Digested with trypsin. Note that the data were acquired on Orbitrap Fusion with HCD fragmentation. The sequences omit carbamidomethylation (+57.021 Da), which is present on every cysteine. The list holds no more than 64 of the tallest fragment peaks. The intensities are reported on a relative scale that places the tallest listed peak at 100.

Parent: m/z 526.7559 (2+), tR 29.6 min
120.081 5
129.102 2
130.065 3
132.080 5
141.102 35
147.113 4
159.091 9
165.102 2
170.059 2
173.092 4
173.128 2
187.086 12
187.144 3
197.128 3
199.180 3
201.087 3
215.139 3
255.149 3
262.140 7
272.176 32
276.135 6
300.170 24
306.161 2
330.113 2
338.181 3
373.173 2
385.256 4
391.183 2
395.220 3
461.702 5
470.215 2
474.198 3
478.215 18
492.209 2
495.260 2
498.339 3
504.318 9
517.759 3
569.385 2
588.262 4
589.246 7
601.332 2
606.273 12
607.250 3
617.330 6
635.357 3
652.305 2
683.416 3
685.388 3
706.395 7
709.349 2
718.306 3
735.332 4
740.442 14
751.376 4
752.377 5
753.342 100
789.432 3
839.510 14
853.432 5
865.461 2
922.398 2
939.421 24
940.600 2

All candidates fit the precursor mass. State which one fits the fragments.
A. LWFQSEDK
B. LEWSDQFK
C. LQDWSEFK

Result: A, LWFQSEDK. Series b and y, matched ions: 9 for A, 3 for B and 3 for C.

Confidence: high, 99%
Assignments: imm F 120.081 | y1-H2O 129.102 | y1 147.113 | imm W 159.091 | y2 262.140 | a2 272.176 | internal FQ 276.135 | b2 300.170 | y3-H2O 373.173 | y3 391.183 | y7-NH3(2+) 461.702 | y7(2+) 470.215 | y4 478.215 | internal FQSE 492.209 | y5-H2O 588.262 | y5-NH3 589.246 | y5 606.273 | y6-H2O 735.332 | y6 753.342 | y7-NH3 922.398 | y7 939.421
Another precursor seems to contribute: AQM(+15.99)AMPFLK/2 at m/z 526.77, with y4 504.318 | y5 635.357 | y6 706.395 | y7 853.432